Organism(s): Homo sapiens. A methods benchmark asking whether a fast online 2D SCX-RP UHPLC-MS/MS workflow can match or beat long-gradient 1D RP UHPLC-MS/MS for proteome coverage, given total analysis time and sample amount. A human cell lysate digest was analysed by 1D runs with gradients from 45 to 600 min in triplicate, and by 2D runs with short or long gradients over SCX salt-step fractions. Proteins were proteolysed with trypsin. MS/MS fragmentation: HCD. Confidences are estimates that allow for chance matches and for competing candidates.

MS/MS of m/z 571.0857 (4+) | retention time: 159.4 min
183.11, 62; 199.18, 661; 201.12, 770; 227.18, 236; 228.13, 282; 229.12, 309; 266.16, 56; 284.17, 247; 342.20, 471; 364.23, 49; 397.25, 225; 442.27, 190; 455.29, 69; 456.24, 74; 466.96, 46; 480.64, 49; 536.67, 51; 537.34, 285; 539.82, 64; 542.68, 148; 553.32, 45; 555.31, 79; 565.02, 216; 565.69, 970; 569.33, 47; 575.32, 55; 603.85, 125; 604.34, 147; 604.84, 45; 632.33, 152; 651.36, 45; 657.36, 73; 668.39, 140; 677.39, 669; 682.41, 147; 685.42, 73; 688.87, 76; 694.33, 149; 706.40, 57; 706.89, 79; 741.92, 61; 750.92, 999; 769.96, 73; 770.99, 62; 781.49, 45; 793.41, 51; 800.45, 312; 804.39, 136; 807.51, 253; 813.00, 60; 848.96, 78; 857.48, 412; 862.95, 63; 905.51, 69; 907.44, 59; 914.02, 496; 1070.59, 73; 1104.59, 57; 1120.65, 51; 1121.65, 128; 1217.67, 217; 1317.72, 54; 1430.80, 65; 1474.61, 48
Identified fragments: y2 +HK at 284.17 | y3 +L at 397.25 | y7 at 807.51 | y9(2+) +RD at 539.82 | y10(2+) +Q at 603.85 | y11(2+) +F at 677.39 | y12(2+) +F at 750.92 | y13(2+) +V at 800.45 | y14(2+) +N at 857.48 | y15(2+) +L at 914.02 | b2 +LI at 227.18 | b3 +D at 342.20 | b4 +I at 455.29 | b6 +LN at 682.41 | b7 +V at 781.49 | y2-18 at 266.16 | y8-17 at 905.51 | y11-18(2+) at 668.39 | y12-18(2+) at 741.92 | y14-17(2+) at 848.96 | a2 at 199.18 | int. SL-18 at 183.11 | int. SL at 201.12 | int. LN at 228.13 | int. ID at 229.12 | int. DILN at 456.24
Best candidate: LIDILNVFFQRDPSLLLHK
Confidence: near certain
PTMs: none | Molecular formula: C108H173N27O27 | Theoretical neutral mass: 2280.2994 Da | Error: +6.2 ppm | Source protein: Malignant fibrous histiocytoma-amplified sequence 1 (MFHAS1, Q9Y4C4) | Residues the ladder does not order: R11-D12, P13-L16, H18-K19